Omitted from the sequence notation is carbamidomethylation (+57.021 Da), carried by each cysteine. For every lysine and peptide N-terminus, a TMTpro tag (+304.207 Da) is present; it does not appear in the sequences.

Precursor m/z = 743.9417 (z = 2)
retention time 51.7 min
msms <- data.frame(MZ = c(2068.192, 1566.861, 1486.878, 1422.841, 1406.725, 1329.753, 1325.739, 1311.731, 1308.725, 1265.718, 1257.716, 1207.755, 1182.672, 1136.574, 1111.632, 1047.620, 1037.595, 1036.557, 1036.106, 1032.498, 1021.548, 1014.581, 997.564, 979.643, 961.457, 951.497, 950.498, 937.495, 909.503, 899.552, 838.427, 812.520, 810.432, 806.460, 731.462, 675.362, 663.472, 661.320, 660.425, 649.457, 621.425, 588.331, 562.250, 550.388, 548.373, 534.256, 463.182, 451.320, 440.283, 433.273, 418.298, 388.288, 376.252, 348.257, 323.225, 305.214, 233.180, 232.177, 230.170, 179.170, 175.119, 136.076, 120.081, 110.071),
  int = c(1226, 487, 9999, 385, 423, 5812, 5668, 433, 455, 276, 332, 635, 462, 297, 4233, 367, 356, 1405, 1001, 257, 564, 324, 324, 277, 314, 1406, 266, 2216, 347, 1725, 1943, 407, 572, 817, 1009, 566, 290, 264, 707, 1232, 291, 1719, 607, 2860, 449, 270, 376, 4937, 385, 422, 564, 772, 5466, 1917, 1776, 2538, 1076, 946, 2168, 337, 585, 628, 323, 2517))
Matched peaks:
| m/z | ion |
|---|---|
| 1486.878 | prec |
| 376.252 | b1 |
| 451.320 | y1 |
| 1111.632 | y7 |
| 550.388 | y2 |
| 305.214 | intact tag |
| 937.495 | b6 |
| 838.427 | b5 |
| 348.257 | a1 |
| 899.552 | y5 |
| 588.331 | b3 |
| 1036.557 | b7 |
| 649.457 | y3 |
| 136.076 | immonium Y |
| 562.250 | internal-PDSYV |
| 810.432 | a5 |
| 675.362 | b4 |
| 812.520 | y4 |
| 463.182 | internal-PDSY |
| 909.503 | a6 |
| 1014.581 | y6 |
| 661.320 | internal-PDSYVV |
Likeliest peptide: APDSYVVK
Probability correct: 99%
PTMs: only the fixed ones | Formula: C56[13C]14H113N11[15N]4O19 | Calculated monoisotopic mass: 1485.8688 Da | Explained intensity: 55% | Cleavages seen: 7 of 7 | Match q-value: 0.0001 | Neutral mass: 1485.869 Da | Residues the ladder does not order: none

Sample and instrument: The sample derives from Rattus norvegicus. Digestion of the proteins employed trypsin. Instrument of acquisition: Q Exactive HF.